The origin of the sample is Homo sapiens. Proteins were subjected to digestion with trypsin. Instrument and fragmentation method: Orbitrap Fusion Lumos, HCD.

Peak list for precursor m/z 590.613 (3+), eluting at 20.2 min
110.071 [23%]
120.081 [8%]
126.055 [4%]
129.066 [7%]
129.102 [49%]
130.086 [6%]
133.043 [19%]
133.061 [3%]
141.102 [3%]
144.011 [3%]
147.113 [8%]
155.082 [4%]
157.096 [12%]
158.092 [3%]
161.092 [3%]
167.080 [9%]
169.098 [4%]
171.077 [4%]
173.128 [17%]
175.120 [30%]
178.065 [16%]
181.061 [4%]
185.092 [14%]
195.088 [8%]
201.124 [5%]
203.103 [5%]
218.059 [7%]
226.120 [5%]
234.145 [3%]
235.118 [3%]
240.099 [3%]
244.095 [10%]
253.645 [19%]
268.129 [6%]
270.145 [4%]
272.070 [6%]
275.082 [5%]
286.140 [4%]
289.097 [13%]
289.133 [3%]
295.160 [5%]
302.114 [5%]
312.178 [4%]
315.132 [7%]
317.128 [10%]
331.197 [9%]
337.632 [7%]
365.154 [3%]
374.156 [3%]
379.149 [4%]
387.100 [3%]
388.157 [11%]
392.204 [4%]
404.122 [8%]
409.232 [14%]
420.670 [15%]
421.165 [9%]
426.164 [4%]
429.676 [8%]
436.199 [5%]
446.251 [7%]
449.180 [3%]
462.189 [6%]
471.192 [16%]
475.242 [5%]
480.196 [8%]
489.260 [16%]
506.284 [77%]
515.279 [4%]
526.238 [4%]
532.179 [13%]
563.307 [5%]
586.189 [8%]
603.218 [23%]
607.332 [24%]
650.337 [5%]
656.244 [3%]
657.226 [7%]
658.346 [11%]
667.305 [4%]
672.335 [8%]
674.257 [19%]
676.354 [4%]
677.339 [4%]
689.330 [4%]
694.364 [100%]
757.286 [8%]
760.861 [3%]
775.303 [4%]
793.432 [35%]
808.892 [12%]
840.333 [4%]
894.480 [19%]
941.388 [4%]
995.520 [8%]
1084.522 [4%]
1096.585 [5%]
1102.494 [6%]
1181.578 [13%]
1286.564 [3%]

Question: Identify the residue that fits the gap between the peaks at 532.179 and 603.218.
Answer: A difference of 71.039 is observed; it matches alanine (A), residue mass 71.037.

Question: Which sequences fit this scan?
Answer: C(+57.02)QDQAATTTVSTPPHR
Confidence: 99%

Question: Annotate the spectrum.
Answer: 110.07 [immonium H], 133.04 [a1], 158.09 [y1-NH3], 173.13 [internal-TV-CO], 175.12 [y1], 185.09 [internal-TT-H2O], 201.12 [internal-TV], 203.10 [internal-TT], 235.12 [internal-PH], 253.65 [y4 2+], 268.13 [internal-STP-H2O], 272.07 [b2-NH3], 286.14 [internal-STP], 289.10 [b2], 312.18 [y2], 315.13 [internal-DQA], 387.10 [b3-NH3], 392.20 [y3-NH3], 404.12 [b3], 409.23 [y3], 489.26 [y4-NH3], 506.28 [y4], 532.18 [b4], 586.19 [b5-NH3], 603.22 [b5], 607.33 [y5], 656.24 [b6-H2O], 657.23 [b6-NH3], 674.26 [b6], 676.35 [y6-H2O], 677.34 [y6-NH3], 694.36 [y6], 775.30 [b7], 793.43 [y7], 894.48 [y8], 995.52 [y9], 1096.59 [y10]

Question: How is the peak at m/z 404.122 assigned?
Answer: m/z 404.122 is labelled b3, which refers to the first 3 residues (CQD), charge 1+.

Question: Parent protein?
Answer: Integral membrane protein GPR137 (GPR137, Q96N19), residues 345 to 360.

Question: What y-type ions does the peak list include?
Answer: y1, y2, y3, y4, y5, y6, y7, y8, y9 and y10.